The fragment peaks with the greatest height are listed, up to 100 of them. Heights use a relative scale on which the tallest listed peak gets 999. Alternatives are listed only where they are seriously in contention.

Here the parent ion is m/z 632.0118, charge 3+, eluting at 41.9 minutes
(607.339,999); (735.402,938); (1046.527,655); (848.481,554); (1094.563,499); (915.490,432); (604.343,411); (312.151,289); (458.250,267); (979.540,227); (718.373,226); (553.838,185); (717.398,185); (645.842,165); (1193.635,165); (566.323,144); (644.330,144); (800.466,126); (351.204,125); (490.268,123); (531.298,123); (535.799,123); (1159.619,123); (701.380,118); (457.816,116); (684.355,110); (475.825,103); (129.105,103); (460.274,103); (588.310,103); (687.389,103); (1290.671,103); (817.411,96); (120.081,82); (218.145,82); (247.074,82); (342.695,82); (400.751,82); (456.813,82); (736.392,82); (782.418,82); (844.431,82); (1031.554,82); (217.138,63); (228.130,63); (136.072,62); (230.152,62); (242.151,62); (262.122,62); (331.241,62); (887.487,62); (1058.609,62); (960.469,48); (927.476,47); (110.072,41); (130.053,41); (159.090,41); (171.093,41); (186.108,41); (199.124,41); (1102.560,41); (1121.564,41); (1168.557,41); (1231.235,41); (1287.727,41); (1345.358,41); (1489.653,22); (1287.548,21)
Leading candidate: TKFNLPVDMLQFELAK (confidence 99%)
Modified residues: none
Calculated monoisotopic mass: 1893.0070 Da
Explained intensity: 68%
Backbone bonds with an ion: 9 of 15
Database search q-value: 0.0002
Protein: Nebulin (NEB, A0A8C4F3W3)
Neutral mass: 1893.014 Da
Interpreted peaks:
immonium F: 120.081
b2: 230.152
internal LQ: 242.151
internal DM: 247.074
b6-NH3++: 342.695
b6++: 351.204
b8++: 458.250
y4: 460.274
y8++: 490.268
y10-H2O++: 588.310
b5: 604.343
y5: 607.339
b11++: 644.330
y11++: 645.842
y6-H2O: 717.398
y6-NH3: 718.373
y6: 735.402
b7: 800.466
y7: 848.481
b8: 915.490
y8: 979.540
b9: 1046.527
y9: 1094.563
b10: 1159.619
y10: 1193.635
y11: 1290.671

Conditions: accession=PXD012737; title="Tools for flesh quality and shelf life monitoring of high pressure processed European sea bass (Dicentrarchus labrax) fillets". Source organism: Dicentrarchus labrax. The study tests how high pressure processing (600 MPa, 25 °C, 5 min) affects the quality and shelf life of European sea bass fillets stored at 2 °C, compared with unprocessed control fillets. Label-free SWATH-MS proteomics was run on pooled myofibrillar and sarcoplasmic protein extracts from control and processed fillets after short-term and long-term storage. Sample conditions: run type: pooled QC. The digest was prepared with trypsin. Instrument = TripleTOF 5600.